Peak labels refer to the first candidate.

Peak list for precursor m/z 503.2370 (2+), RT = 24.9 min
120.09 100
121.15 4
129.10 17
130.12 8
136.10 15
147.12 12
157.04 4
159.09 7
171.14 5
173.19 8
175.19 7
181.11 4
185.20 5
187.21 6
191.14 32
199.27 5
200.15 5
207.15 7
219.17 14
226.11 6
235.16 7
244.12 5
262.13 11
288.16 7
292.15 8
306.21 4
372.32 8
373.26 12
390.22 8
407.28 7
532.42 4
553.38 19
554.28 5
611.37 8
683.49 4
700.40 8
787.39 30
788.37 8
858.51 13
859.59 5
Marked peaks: 147.12 -> y1, 262.13 -> y2, 390.22 -> y3, 553.38 -> y4, 700.40 -> y5, 787.39 -> y6, 858.51 -> y7, 219.17 -> b2, 306.21 -> b3, 129.10 -> y1-H2O, 244.12 -> y2-H2O, 372.32 -> y3-H2O, 373.26 -> y3-NH3, 288.16 -> b3-H2O, 191.14 -> a2, 136.10 -> imm Y, 554.28 -> y4 13C, 788.37 -> y6 13C, 859.59 -> y7 13C
Proposed sequence: FASFYQDK
Chance of being right: 99%
Monoisotopic mass: 1004.4603 Da
Residues whose order the peaks leave open: none

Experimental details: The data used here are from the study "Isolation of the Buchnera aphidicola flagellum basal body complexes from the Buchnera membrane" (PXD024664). The sample was taken from Buchnera aphidicola str. APS (Acyrthosiphon pisum). The proteins were cleaved with trypsin. Data acquired on Orbitrap Fusion. Fragment masses are of low resolution, good to about 0.5 m/z.